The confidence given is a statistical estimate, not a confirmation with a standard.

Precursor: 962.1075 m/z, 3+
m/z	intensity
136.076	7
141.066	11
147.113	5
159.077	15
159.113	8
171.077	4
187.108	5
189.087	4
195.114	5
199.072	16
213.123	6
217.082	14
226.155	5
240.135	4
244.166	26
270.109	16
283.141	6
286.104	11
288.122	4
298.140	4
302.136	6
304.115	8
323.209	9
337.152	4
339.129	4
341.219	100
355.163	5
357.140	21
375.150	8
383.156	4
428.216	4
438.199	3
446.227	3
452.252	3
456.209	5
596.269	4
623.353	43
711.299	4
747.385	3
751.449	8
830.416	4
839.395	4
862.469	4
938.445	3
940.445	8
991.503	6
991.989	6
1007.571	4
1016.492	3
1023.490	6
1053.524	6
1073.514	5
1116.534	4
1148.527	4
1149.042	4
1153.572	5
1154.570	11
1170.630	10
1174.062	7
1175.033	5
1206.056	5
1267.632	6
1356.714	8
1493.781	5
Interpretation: ASESVDSYGNSFM[Oxidation]HWYQQKPGQPPK (99%)
Molecular formula: C128H182N34O41S; Calculated monoisotopic mass: 2883.2922 Da; Matched intensity: 79%; Cleavages seen: 15 of 24
Marked peaks:
y(1) 147.113
y(2) 244.166
y(3) 341.219
y(6) 623.353
y(7) 751.449
y(9) 1007.571
y(10) 1170.630
y(11) 1356.714
y(12) 1493.781
y(12)^2 747.385
y(17)^2 1023.490
y(19)^2 1148.527
y(20)^2 1206.056
b(2) 159.077
b(3) 288.122
b(4) 375.150
y(2)-H2O 226.155
y(3)-H2O 323.209
y(4)-NH3 452.252
y(8)-NH3 862.469
y(17)-CH4SO^2 991.503
y(19)-CH4SO^2 1116.534
y(20)-CH4SO^2 1174.062
b(2)-H2O 141.066
b(3)-H2O 270.109
b(4)-H2O 357.140
b(5)-H2O 456.209
SV-CO internal 159.113
SV internal 187.108
SE-CO internal 189.087
PP internal 195.114
SE-H2O internal 199.072
SE internal 217.082
PGQ internal 283.141
SES-H2O internal 286.104
SVD internal 302.136
SES internal 304.115
immonium Y 136.076
y(17)-CH4SO^2 13C 991.989
y(19)^2 13C 1149.042

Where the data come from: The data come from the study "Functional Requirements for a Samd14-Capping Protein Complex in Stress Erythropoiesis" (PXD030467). Sample conditions: organism: Mus musculus; material: G1E-ΔEnh cells, anti-HA pulldown. These spectra were measured on Q Exactive.